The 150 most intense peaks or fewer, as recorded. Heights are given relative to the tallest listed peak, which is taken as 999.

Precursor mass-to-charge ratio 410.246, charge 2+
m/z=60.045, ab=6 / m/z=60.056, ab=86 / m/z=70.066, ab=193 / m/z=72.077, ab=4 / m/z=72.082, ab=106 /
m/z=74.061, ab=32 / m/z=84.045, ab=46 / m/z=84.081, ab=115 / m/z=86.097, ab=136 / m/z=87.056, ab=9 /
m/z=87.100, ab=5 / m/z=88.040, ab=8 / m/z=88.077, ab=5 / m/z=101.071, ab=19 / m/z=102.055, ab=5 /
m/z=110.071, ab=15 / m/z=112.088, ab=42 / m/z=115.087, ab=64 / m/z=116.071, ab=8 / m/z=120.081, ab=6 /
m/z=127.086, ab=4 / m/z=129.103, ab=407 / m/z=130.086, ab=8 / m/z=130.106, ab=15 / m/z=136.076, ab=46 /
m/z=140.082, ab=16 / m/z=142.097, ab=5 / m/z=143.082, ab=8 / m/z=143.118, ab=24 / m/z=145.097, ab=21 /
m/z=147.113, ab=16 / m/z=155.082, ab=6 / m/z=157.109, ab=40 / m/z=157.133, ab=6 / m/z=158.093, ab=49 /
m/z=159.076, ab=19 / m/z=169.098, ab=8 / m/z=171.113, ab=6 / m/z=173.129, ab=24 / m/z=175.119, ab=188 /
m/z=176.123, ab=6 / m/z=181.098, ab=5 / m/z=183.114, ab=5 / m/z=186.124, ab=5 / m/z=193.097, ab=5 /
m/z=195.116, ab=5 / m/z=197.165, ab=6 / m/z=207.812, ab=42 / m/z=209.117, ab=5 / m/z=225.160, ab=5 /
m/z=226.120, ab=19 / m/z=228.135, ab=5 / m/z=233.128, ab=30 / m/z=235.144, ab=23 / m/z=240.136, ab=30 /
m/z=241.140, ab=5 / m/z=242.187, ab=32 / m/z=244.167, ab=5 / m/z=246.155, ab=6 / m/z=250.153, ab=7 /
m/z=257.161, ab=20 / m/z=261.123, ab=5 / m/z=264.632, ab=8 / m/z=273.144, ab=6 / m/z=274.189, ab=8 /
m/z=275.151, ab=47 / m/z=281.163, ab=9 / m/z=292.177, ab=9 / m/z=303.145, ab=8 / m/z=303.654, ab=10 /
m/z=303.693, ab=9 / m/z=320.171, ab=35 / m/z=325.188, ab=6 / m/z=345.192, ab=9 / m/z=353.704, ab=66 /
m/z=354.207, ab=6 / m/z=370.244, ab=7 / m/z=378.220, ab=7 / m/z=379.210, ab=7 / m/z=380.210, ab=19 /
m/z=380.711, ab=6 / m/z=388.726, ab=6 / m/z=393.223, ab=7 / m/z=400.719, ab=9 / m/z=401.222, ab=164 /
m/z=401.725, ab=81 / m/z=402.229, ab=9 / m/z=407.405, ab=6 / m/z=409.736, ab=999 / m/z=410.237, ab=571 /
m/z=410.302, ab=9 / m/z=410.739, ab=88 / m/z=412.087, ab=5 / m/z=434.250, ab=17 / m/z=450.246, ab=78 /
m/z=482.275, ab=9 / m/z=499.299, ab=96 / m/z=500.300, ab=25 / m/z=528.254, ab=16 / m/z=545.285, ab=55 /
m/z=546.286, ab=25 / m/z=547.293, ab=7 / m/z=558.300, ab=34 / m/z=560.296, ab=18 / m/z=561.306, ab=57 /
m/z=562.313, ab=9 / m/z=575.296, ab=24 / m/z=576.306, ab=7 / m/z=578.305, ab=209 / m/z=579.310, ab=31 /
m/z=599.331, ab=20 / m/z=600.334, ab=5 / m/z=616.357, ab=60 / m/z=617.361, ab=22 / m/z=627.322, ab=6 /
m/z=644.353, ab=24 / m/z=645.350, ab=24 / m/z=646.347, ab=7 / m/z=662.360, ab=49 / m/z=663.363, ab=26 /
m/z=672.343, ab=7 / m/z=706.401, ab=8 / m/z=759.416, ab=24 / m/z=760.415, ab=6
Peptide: LKQGFAR [confident]
Modifications: none
Monoisotopic mass: 818.4763 Da
Matched intensity: 21%
Backbone bonds with an ion: 6 of 6
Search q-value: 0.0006
Order taken from the database: none
Ions assigned: [(84.045, "immonium Q-NH3"), (84.081, "immonium K-NH3"), (86.097, "immonium L/I"), (87.100, "immonium L/I 13C"), (101.071, "immonium Q"), (112.088, "immonium R-NH3"), (120.081, "immonium F"), (157.109, "y1-H2O+"), (158.093, "y1-NH3+"), (175.119, "y1+"), (176.123, "y1+ 13C"), (225.160, "b2-NH3+"), (242.187, "b2+"), (246.155, "y2+"), (345.192, "y6-NH3++"), (353.704, "y6++"), (354.207, "y6++ 13C"), (370.244, "b3+"), (393.223, "y3+"), (450.246, "y4+"), (578.305, "y5+"), (579.310, "y5+ 13C"), (706.401, "y6+")]

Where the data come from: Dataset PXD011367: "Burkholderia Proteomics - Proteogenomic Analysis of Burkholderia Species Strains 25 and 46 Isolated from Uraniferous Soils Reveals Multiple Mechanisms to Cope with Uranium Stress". The biological material was derived from Burkholderia sp. H5.7(2011). Experimental condition: strain: SRS-46; genome: SAMN08567954; material: cells; treatment: uranyl nitrate; dose: 1000 µM uranium; time: 1 day; medium: 4 M medium with 0.04% yeast extract. Proteolytic enzyme: trypsin. Instrument of acquisition: Q Exactive.